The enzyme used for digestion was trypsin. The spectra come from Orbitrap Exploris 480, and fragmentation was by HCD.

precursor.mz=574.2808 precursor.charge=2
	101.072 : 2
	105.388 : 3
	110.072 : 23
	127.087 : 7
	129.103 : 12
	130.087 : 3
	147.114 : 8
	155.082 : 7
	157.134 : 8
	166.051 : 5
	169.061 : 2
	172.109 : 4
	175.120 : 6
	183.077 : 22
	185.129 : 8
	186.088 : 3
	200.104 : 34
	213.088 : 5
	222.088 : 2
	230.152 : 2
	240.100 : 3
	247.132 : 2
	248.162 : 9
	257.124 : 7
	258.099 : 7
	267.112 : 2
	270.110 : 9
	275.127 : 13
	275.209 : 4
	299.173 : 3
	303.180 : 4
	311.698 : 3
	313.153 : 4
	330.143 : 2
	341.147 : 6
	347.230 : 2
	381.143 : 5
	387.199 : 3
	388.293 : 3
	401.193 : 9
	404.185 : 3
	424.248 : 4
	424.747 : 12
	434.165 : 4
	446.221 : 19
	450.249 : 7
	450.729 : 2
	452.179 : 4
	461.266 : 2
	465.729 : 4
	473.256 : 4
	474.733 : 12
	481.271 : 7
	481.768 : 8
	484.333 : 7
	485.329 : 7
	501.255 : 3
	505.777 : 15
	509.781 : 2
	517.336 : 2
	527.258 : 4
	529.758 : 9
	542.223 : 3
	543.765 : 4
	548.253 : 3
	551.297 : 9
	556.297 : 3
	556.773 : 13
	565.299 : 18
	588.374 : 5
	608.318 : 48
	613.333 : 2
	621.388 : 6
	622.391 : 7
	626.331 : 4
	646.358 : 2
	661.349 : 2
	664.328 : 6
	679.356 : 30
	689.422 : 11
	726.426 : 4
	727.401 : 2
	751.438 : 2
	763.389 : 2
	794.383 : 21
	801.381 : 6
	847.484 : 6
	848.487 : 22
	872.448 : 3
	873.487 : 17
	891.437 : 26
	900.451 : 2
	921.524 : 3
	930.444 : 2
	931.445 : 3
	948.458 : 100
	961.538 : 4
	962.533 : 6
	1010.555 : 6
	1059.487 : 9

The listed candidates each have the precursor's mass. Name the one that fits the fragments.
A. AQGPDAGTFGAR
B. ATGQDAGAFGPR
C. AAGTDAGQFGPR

The answer is A. The counts of b and y ions that match are 13 for A, 1 for B and 5 for C.

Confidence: 0.99
Annotated peaks:
y10: 948.458
y6: 608.318
b2: 200.104
y7: 679.356
y9: 891.437
b2-17: 183.077
y8: 794.383
y9^2+: 446.221
y10^2+: 474.733
GPD internal: 270.110
y11-18^2+: 529.758
y11-17: 1059.487
y5: 551.297
GP-28 internal: 127.087
GP internal: 155.082
b3: 257.124
y4: 450.249
y1: 175.120
GPDA internal: 341.147
PD internal: 213.088
y3: 303.180
a2: 172.109
y10-18^2+: 465.729
b5-17: 452.179
b3-17: 240.100
QG internal: 186.088
y10-18: 930.444
imm(Q): 101.072
y7-18: 661.349
Likely interfering peptide: HHFIEHVTK/2 at m/z 574.31, with y1 147.114, y2 248.162, b2 275.127, y3 347.230, y5 613.333, b5 664.328, b6 801.381, y7 873.487, b7 900.451